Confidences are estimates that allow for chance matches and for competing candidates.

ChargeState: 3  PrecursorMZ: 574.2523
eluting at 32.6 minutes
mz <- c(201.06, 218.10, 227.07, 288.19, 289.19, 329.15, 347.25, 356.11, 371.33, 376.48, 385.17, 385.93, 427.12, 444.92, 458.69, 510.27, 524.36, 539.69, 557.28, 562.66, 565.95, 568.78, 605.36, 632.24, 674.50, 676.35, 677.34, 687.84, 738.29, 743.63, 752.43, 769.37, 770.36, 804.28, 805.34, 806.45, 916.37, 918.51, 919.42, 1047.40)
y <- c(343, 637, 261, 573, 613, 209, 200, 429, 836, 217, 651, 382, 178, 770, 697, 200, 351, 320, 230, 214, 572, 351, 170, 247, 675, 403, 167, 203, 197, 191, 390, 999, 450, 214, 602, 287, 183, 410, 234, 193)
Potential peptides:
1) NMDRDHFMTPEEAK | almost certain
Elemental formula: C71H109N21O25S2 | Calculated mass: 1719.7345 Da | Error: +0.3 ppm | Cleavages seen: 8 of 13 | Order not fixed by the main ion series: D3-D5, T9-E11, A13-K14
Fragment assignments:
m/z 769.37: b6
m/z 458.69: b7^2+
m/z 674.50: y6
m/z 385.17: b6^2+
m/z 218.10: y2
m/z 805.34: y7
m/z 770.36: b6 13C
m/z 752.43: b12^2+
m/z 524.36: b8^2+
m/z 806.45: y7 13C
m/z 632.24: b5
m/z 804.28: y13^2+
m/z 329.15: y3-18
m/z 687.84: b11^2+
m/z 347.25: y3
m/z 738.29: y12^2+
m/z 1047.40: b8
m/z 916.37: b7

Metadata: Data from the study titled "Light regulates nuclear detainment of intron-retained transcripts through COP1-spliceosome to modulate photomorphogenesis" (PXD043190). Organism: Arabidopsis thaliana. The sample: genotype: DCS5 overexpression (YFP tag); treatment: immunoprecipitation bait DCS5 (YFP tag). The peptides come from proteins digested with trypsin. Measured on Orbitrap Fusion (HCD). Low-resolution MS/MS; allow 0.5 m/z on fragment masses.